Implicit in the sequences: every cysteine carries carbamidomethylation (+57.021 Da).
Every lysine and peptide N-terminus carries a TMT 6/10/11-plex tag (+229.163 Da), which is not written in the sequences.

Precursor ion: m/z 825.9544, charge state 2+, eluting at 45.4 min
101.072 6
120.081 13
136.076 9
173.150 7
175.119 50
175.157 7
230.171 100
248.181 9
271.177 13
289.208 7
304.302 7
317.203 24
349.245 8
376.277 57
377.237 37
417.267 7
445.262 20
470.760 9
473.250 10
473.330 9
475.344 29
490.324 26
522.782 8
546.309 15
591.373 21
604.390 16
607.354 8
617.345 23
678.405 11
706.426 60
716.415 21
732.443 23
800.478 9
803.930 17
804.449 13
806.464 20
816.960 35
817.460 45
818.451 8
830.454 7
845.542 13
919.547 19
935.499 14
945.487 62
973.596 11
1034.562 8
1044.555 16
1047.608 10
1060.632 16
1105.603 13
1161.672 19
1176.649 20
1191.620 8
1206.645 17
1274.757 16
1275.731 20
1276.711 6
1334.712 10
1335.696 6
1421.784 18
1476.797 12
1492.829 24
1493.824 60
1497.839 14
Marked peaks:
- y1, 175.119
- y5, 607.354
- y6, 706.426
- y8, 935.499
- y9, 1034.562
- y10, 1105.603
- y11, 1206.645
- y12, 1334.712
- b1, 317.203
- b2, 445.262
- b3, 546.309
- b4, 617.345
- b5, 716.415
- b6, 830.454
- b7, 945.487
- b8, 1044.555
- b9, 1191.620
- b12, 1476.797
- y2-NH3, 271.177
- a1, 289.208
- a2, 417.267
- p-H2O++, 816.960
- imm. Q, 101.072
- imm. F, 120.081
- cleaved tag, 230.171
- p-H2O++ iso1, 817.460
Candidate peptides:
1) SQTAVNDVFTALR (99%)
Molecular formula: C69[13C]4H120N19[15N]O23
Error: +0.2 ppm
Explained intensity: 49%
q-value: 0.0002
Protein match: Sec1 family domain containing 2 (Scfd2, Q5U2R9)
Residues: 533-545
Taxon: Rattus norvegicus

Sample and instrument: Biological source: Rattus norvegicus. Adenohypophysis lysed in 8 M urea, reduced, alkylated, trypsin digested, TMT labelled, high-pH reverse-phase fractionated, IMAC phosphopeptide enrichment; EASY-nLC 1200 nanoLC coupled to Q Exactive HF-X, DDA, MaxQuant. Recorded for this sample: material: adenohypophysis; multiplexed conditions: negative control and GnRH (gonadorelin) treated. Protein digestion was performed with trypsin. The experiment used HCD for fragmentation.